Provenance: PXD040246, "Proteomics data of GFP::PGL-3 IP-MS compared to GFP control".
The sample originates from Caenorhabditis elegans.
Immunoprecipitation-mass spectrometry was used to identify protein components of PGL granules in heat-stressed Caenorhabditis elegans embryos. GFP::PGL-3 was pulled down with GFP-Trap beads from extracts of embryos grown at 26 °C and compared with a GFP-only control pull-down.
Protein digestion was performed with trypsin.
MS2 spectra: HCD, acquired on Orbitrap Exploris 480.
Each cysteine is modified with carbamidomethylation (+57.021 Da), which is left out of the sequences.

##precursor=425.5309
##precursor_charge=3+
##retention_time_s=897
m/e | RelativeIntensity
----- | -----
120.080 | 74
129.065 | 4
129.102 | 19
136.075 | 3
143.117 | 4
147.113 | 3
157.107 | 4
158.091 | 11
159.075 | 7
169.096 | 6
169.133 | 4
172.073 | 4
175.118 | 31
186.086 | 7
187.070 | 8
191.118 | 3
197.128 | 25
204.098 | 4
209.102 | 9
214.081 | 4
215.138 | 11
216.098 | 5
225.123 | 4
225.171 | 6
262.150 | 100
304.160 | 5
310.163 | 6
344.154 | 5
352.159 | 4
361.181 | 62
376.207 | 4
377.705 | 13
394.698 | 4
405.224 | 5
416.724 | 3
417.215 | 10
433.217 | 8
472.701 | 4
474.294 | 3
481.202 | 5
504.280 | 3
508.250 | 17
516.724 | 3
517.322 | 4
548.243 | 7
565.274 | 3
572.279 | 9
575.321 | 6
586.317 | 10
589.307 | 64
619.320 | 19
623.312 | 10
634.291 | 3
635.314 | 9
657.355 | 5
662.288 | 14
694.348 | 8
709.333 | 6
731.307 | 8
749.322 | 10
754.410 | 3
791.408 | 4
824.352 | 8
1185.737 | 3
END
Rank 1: EIAHDNSFGER
Est. probability: 0.99
Modified residues: none
Formula: C53H79N17O20
Error: +1.7 ppm
Intensity explained: 37%
Measured neutral mass: 1273.571 Da
Fragment assignments: imm(F) 120.08, y1-H2O 157.11, y1-NH3 158.09, y1 175.12, a2 215.14, b2-H2O 225.12, y2 304.16, y3-NH3 344.15, y3 361.18, b4-H2O 433.22, y4 508.25, y9 2+ 516.72, b5-H2O 548.24, b6-H2O 662.29, b7-H2O 749.32, y7 824.35